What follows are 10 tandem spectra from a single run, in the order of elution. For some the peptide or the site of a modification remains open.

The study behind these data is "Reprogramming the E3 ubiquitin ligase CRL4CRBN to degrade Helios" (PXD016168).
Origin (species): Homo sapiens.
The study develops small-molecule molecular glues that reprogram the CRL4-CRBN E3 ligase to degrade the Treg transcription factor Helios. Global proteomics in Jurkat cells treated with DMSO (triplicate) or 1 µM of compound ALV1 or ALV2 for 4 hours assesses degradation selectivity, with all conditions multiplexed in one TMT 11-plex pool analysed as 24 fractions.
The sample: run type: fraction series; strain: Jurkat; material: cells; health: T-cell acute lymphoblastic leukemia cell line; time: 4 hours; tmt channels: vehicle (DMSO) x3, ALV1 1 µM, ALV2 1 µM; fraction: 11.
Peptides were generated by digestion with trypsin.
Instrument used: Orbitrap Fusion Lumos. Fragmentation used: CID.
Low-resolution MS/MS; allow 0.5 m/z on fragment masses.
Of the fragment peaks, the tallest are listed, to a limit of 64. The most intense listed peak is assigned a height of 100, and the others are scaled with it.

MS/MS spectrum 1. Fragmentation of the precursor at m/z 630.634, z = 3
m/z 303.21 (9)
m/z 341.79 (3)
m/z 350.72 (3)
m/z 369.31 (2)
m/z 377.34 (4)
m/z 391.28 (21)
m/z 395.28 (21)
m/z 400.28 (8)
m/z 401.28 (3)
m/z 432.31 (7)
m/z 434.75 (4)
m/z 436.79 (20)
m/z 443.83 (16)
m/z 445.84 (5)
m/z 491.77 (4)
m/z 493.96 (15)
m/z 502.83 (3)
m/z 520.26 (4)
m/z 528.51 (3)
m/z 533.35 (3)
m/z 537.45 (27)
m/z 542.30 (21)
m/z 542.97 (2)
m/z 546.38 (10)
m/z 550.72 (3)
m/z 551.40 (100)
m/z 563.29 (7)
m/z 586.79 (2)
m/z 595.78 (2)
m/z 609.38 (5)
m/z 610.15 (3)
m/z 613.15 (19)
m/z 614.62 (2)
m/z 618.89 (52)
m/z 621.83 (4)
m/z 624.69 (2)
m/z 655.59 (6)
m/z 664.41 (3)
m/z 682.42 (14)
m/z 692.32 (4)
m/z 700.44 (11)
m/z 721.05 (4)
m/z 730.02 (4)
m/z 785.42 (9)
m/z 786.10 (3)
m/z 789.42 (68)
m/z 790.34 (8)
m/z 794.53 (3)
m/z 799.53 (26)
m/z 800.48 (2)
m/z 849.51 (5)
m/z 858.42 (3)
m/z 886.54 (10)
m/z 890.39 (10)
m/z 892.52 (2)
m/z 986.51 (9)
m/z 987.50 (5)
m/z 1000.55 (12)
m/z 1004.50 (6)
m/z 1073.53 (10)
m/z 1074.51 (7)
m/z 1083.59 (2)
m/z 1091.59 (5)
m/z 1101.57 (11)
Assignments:
303.21	y2 +QR
432.31	y3 +E
563.29	y4 +M
692.32	y5 +E
789.42	y6 +P
395.28	y6 2+
890.39	y7 +T
445.84	y7 2+
1004.50	y8 +N
502.83	y8 2+
1091.59	y9 +S
546.38	y9 2+
700.44	b5
799.53	b6 +V
400.28	b6 2+
886.54	b7 +S
443.83	b7 2+
1000.55	b8 +N
1101.57	b9 +T
551.40	b9 2+
664.41	b11 2+ +PE
730.02	b12 2+ +M
436.79	y7-H2O 2+
986.51	y8-H2O
493.96	y8-H2O 2+
1073.53	y9-H2O
537.45	y9-H2O 2+
682.42	b5-H2O
1083.59	b9-H2O
542.30	b9-H2O 2+
785.42	b13-H2O 2+
790.34	y6 M+1
800.48	b6 M+1
First choice: (tmt)-GNPDSVSNTPEMEQR (99%)
Modified residues: a TMT 6/10/11-plex tag on the N-terminus; Calculated mass: 1888.8788 Da; Intensity explained: 72%; Order not shown by the fragments: G1-S5, Q14-R15

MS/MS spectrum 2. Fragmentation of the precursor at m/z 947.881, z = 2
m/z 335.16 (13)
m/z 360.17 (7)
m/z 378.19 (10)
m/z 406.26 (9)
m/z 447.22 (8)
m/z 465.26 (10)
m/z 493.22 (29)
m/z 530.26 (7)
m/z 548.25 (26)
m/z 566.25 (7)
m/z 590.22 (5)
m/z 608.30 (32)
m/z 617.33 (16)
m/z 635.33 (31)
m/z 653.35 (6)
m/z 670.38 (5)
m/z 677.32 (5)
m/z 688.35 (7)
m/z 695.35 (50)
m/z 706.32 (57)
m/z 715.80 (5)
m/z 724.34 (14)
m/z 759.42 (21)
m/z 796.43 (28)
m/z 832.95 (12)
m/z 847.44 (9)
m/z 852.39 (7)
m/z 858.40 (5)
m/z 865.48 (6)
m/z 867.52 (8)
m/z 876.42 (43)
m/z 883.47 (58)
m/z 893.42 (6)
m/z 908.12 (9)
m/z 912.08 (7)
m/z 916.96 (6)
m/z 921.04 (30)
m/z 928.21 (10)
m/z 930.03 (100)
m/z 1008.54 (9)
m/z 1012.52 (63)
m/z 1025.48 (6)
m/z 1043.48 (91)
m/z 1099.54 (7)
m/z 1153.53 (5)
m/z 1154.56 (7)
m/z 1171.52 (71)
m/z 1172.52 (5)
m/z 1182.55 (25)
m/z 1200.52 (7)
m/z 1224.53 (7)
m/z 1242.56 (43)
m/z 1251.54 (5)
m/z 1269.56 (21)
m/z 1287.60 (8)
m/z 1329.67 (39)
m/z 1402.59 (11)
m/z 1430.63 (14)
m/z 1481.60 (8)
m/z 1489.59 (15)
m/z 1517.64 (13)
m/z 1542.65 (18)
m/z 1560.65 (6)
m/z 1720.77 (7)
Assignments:
335.16	y2 +C(cam)R
406.26	y3 +A
493.22	y4 +S
608.30	y5 +D
695.35	y6 +S
796.43	y7 +T
883.47	y8 +S
1043.48	y9 +C(cam)
1171.52	y10 +Q
1242.56	y11 +A
1329.67	y12 +S
1430.63	y13 +T
715.80	y13 2+
1517.64	y14 +S
759.42	y14 2+
832.95	y15 2+ +F
876.42	y16 2+ +S
378.19	b3 +(ac)-TSF
465.26	b4 +S
566.25	b5 +T
653.35	b6 +S
724.34	b7 +A
852.39	b8 +Q
1012.52	b9 +C(cam)
1099.54	b10 +S
1200.52	b11 +T
1287.60	b12 +S
1402.59	b13 +D
1489.59	b14 +S
1560.65	b15 +A
1720.77	b16 +C(cam)
590.22	y5-H2O
677.32	y6-H2O
865.48	y8-H2O
1025.48	y9-H2O
1153.53	y10-H2O
1154.56	y10-NH3
1224.53	y11-H2O
867.52	y16-H2O 2+
360.17	b3-H2O
447.22	b4-H2O
548.25	b5-H2O
635.33	b6-H2O
706.32	b7-H2O
1182.55	b11-H2O
1269.56	b12-H2O
1542.65	b15-H2O
First choice: (ac)-TSFSTSAQC(cam)STSDSAC(cam)R (99%)
Modified residues: acetylation on the N-terminus, carbamidomethylation on C9 and carbamidomethylation on C16; Calculated mass: 1893.7469 Da; Intensity explained: 80%; Order not shown by the fragments: none

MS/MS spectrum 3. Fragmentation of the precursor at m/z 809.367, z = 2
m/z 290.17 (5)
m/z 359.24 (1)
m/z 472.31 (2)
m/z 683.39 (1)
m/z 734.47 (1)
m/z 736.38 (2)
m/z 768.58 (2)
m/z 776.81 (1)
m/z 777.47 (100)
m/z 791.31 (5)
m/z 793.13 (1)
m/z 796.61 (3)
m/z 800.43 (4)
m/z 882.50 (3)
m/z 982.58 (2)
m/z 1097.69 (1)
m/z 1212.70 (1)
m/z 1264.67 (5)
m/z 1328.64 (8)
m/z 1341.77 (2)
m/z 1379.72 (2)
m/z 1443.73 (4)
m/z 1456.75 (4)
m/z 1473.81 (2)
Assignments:
290.17	y2 +DR
882.50	y8
359.24	b1 +(tmt)-E
736.38	b4 +M(ox)TE
1328.64	b10
1443.73	b11 +D
800.43	precursor-H2O 2+
First choice: (tmt)-EM(ox)TEGYGSLDDR (90%)
Modified residues: a TMT 6/10/11-plex tag on the N-terminus and oxidation on M2; Calculated mass: 1616.7191 Da; Intensity explained: 16%; Order not shown by the fragments: M2-E4, G5-D10

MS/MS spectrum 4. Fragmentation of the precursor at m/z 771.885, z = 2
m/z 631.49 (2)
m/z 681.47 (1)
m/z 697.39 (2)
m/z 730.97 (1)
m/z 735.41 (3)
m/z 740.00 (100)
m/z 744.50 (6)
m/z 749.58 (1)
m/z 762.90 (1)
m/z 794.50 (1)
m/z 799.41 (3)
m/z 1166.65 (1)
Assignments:
744.50	y7
799.41	b4
First choice: (tmt)-FC(cam)M(ox)DGVQTALR (60%)

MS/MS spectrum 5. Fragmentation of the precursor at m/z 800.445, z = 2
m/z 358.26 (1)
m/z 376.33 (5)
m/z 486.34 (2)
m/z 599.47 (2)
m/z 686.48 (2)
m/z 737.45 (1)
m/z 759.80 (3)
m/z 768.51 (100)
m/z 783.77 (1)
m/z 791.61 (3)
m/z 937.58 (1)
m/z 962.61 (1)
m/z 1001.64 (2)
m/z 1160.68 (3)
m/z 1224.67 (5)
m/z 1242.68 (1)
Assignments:
376.33	y1 +K(tmt)
486.34	b2 +(tmt)-QQ
599.47	b3 +L
686.48	b4 +S
962.61	b6 +LY
791.61	precursor-H2O 2+
First choice: (tmt)-QQLSLYM(ox)DK(tmt) (90%)
Modified residues: a TMT 6/10/11-plex tag on the N-terminus, oxidation on M7 and a TMT 6/10/11-plex tag on K9; Calculated mass: 1598.8744 Da; Intensity explained: 11%; Order not shown by the fragments: Q1-Q2, L5-Y6, M7-D8

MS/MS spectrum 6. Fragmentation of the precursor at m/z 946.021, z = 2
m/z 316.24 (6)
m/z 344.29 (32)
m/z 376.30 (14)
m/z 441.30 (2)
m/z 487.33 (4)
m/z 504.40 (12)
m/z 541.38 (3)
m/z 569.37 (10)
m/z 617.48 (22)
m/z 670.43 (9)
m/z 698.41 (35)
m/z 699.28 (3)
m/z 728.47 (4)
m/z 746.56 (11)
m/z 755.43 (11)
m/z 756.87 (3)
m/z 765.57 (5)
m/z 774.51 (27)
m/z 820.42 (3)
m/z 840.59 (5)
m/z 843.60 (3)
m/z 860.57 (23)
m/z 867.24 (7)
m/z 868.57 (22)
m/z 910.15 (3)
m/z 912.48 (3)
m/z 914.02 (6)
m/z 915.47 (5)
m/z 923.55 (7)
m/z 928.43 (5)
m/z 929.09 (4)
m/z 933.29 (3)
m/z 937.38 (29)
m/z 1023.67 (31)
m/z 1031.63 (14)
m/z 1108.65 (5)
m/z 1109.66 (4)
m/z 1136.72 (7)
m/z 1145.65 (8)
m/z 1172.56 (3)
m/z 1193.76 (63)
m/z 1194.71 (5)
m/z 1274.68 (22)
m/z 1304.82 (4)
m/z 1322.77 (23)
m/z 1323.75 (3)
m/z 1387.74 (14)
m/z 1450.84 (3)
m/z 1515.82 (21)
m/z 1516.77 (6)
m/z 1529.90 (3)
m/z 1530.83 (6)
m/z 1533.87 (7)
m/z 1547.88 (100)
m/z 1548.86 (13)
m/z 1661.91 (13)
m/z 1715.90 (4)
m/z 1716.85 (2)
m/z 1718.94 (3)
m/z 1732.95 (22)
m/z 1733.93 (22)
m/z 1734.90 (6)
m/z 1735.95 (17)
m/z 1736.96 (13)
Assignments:
376.30	y1 +K(tmt)
504.40	y2 +Q
617.48	y3 +L
746.56	y4 +E
860.57	y5 +N
1023.67	y6 +Y
1136.72	y7 +L
1193.76	y8 +G
1322.77	y9 +E
1450.84	y10 +Q
1547.88	y11 +P
774.51	y11 2+
344.29	b1 +(tmt)-N
441.30	b2 +P
569.37	b3 +Q
698.41	b4 +E
755.43	b5 +G
868.57	b6 +L
1031.63	b7 +Y
1145.65	b8 +N
1274.68	b9 +E
1387.74	b10 +L
1515.82	b11 +Q
487.33	y2-NH3
728.47	y4-H2O
843.60	y5-NH3
1304.82	y9-H2O
1529.90	y11-H2O
1530.83	y11-NH3
765.57	y11-H2O 2+
316.24	a1
541.38	a3
670.43	a4
840.59	a6
937.38	precursor-H2O 2+
699.28	b4 M+1
1194.71	y8 M+1
1323.75	y9 M+1
1516.77	b11 M+1
1548.86	y11 M+1
First choice: (tmt)-NPQEGLYNELQK(tmt) (99%)
Modified residues: a TMT 6/10/11-plex tag on the N-terminus and a TMT 6/10/11-plex tag on K12; Calculated mass: 1890.0253 Da; Intensity explained: 79%; Order not shown by the fragments: none

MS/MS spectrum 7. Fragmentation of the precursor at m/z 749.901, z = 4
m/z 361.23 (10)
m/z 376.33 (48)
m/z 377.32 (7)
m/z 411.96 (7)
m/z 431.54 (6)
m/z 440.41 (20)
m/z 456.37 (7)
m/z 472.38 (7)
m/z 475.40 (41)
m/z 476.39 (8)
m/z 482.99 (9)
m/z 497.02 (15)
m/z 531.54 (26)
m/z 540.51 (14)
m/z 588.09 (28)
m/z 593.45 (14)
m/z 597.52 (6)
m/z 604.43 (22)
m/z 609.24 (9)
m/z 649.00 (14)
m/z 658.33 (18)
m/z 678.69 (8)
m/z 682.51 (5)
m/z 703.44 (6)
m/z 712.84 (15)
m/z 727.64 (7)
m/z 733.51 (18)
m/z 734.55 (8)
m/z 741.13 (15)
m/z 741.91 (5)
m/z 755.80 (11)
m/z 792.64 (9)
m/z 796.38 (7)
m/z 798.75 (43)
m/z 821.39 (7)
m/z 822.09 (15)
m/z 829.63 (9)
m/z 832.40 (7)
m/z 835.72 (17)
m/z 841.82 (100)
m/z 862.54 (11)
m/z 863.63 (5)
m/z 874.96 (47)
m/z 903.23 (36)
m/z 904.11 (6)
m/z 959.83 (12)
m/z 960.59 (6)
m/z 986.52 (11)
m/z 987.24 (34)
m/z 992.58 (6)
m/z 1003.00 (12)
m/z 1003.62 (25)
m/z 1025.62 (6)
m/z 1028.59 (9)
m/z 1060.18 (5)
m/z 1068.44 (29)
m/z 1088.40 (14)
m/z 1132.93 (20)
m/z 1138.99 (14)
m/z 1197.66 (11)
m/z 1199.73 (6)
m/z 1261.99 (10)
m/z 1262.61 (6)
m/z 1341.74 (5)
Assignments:
376.33	y1 +K(tmt)
475.40	y2 +V
604.43	y3 +E
733.51	y4 +E
862.54	y5 +E
1025.62	y6 +Y
727.64	y10 2+
821.39	y12 2+ +ST
903.23	y13 2+ +Y
959.83	y14 2+ +L
1003.00	y15 2+ +S
1088.40	y17 2+ +GL
1138.99	y18 2+ +T
456.37	b2 +(tmt)-LL
593.45	b3 +H
361.23	b4 2+ +Q
411.96	b5 2+ +T
440.41	b6 2+ +G
992.58	b7 +L
497.02	b7 2+
540.51	b8 2+ +S
678.69	b10 2+ +LY
609.24	b15 3+
986.52	b16 2+ +F
658.33	b16 3+
1068.44	b17 2+ +Y
1132.93	b18 2+ +E
798.75	b19 3+ +E
703.44	b4-H2O
841.82	b20 3+ or y20-H2O 3+
377.32	y1 M+1
476.39	y2 M+1
734.55	y4 M+1
863.63	y5 M+1
First choice: (tmt)-LLHQTGLSLYSTSHGFYEEEVK(tmt) (99%)
Modified residues: a TMT 6/10/11-plex tag on the N-terminus and a TMT 6/10/11-plex tag on K22; Calculated mass: 2995.5697 Da; Intensity explained: 62%; Order not shown by the fragments: L1-L2, S11-T12, S13-G15

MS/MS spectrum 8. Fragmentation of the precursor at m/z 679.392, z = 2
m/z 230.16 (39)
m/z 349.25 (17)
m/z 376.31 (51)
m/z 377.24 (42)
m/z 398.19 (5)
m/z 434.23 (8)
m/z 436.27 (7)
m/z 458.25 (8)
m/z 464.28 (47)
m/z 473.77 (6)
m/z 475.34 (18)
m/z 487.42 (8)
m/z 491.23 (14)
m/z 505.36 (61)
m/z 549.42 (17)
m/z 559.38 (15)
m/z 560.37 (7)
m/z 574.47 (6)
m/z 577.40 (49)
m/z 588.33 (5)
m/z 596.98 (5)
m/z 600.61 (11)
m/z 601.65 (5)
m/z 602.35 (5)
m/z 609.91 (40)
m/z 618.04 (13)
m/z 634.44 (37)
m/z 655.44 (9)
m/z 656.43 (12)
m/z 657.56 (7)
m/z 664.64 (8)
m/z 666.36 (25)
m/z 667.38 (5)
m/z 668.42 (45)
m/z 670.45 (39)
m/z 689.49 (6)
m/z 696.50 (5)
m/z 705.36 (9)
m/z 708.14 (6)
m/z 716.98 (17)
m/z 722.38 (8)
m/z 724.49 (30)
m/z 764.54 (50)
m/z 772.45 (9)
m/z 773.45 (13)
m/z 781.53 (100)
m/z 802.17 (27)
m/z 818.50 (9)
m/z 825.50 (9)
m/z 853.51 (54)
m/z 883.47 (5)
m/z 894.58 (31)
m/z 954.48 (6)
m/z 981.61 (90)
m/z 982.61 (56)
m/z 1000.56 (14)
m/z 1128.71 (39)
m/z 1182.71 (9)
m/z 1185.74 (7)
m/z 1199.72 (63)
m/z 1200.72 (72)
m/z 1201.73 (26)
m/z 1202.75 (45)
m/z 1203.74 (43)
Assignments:
376.31	y1 +K(tmt)
505.36	y2 +E
634.44	y3 +E
781.53	y4 +F
894.58	y5 +I
981.61	y6 +S
491.23	y6 2+
464.28	b2 +(tmt)-FS
577.40	b3 +I
724.49	b4 +F
853.51	b5 +E
487.42	y2-H2O
559.38	b3-H2O
349.25	a1
436.27	a2
549.42	a3
696.50	a4
825.50	a5
954.48	a6
670.45	precursor-H2O 2+
First choice: (tmt)-FSIFEEK(tmt) (99%)
Modified residues: a TMT 6/10/11-plex tag on the N-terminus and a TMT 6/10/11-plex tag on K7; Calculated mass: 1356.7695 Da; Intensity explained: 44%; Order not shown by the fragments: none

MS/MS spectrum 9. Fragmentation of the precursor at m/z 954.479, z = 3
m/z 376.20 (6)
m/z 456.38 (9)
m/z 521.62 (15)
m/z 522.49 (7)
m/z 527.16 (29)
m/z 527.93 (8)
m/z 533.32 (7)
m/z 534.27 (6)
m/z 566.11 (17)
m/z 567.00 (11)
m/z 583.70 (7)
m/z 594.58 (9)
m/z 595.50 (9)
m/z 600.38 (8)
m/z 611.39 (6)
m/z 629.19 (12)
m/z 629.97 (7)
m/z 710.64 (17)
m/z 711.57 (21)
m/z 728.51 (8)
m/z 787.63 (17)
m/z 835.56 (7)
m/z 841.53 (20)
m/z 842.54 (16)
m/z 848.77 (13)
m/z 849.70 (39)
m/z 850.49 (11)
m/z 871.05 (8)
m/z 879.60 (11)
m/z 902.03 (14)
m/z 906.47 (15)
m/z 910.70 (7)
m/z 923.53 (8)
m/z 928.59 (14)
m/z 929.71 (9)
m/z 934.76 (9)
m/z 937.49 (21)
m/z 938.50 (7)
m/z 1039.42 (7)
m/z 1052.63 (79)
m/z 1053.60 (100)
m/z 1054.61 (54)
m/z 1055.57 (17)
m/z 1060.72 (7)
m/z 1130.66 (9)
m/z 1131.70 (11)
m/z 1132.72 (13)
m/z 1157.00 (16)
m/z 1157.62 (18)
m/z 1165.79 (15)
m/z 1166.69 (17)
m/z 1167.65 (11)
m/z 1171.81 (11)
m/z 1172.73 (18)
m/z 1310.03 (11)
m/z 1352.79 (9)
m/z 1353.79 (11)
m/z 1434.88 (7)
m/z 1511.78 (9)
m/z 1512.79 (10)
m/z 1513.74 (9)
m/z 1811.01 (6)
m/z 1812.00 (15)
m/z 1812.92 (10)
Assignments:
611.39	y5
1052.63	y10
1165.79	y11 +L
583.70	y11 2+
902.03	y16 2+
1131.70	y20 2+
600.38	b3 +(tmt)-EIQ
728.51	b4 +Q
841.53	b5 +L
928.59	b6 +S
1130.66	b8 +MA
566.11	b8 2+
594.58	b9 2+ +G
937.49	y9-H2O
910.70	b6-H2O
929.71	b6 M+1
First choice: (tmt)-EIQQLSMAGC(cam)YWLPGSTVEHVAR (90%)
Modified residues: a TMT 6/10/11-plex tag on the N-terminus and carbamidomethylation on C10; Calculated mass: 2860.4203 Da; Intensity explained: 26%; Order not shown by the fragments: E1-Q3, C10-W12, P14-V18, E19-R23

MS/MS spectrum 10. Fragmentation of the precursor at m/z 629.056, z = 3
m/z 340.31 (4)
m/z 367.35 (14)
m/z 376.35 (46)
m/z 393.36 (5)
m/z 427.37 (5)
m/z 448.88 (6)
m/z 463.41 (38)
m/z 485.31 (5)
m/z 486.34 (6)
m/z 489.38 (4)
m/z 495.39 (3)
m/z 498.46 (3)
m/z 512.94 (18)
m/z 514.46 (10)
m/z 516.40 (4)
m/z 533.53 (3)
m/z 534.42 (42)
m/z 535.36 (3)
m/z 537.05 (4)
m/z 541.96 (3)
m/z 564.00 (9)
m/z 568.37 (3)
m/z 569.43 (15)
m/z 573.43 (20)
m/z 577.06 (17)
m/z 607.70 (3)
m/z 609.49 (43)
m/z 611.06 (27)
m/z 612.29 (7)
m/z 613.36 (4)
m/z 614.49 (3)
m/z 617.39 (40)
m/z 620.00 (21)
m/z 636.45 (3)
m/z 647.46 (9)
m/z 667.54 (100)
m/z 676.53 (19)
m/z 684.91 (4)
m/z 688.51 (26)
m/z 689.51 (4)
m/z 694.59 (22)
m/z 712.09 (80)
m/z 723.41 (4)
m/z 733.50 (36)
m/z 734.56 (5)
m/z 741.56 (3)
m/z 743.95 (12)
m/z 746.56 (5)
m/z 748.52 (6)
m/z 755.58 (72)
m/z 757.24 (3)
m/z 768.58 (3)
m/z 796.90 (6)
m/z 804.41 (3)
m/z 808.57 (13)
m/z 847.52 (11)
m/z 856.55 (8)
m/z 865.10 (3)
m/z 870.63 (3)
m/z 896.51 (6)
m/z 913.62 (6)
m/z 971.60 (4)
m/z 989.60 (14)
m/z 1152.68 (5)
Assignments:
376.35	y1 +K(tmt)
463.41	y2 +S
534.42	y3 +A
647.46	y4 +I
748.52	y5 +T
768.58	b5
512.94	b8 2+ +GQA
569.43	b9 2+ +L
620.00	b10 2+ +T
676.53	b11 2+ +I
712.09	b12 2+ +A
755.58	b13 2+ +S
516.40	y3-H2O
427.37	b2-H2O
808.57	b6-NH3
611.06	b10-H2O 2+
667.54	b11-H2O 2+
514.46	a3
535.36	y3 M+1
First choice: (tmt)-NTPLLGQALTIASK(tmt) (55%) / (tmt)-NTPLLGAQLTIASK(tmt) (25%) / (tmt)-NTPLLQGALTIASK(tmt) (15%)
These differ by one swap of neighbours.